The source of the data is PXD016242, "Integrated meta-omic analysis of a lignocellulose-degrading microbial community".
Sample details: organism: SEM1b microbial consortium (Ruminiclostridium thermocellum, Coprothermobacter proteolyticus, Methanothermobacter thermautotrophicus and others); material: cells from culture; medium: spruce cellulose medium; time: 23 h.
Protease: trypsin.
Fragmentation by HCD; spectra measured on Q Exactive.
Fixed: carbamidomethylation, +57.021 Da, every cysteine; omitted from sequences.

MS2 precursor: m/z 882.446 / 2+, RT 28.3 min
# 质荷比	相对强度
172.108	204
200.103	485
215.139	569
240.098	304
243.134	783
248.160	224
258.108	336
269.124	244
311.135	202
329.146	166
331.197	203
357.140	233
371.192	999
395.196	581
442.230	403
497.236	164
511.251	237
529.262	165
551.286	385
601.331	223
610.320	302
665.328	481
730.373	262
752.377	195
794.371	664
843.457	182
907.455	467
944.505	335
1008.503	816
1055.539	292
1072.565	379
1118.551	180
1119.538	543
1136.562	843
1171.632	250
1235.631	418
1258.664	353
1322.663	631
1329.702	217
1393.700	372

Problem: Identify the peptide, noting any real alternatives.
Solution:
1. LEQASVQTIENGVM(ox)TK (0.99)

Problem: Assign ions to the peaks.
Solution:
ion	m/z
internal-QA-CO	172.108
internal-QA	200.103
a2	215.139
internal-EQ-H2O	240.098
b2	243.134
y2	248.160
internal-EQ	258.108
internal-EQA-H2O	311.135
internal-EQA	329.146
y3-CH4SO	331.197
b3	371.192
y3	395.196
b4	442.230
b5-H2O	511.251
b5	529.262
y5	551.286
y6-CH4SO	601.331
b6-H2O	610.320
y6	665.328
y7-CH4SO	730.373
y14-H2O++	752.377
y7	794.371
y8-CH4SO	843.457
y8	907.455
y9-CH4SO	944.505
y9	1008.503
y10-CH4SO	1072.565
y10-H2O	1118.551
y10-NH3	1119.538
y10	1136.562
y11-CH4SO	1171.632
y11	1235.631
y12-CH4SO	1258.664
y12	1322.663
y13-CH4SO	1329.702
y13	1393.700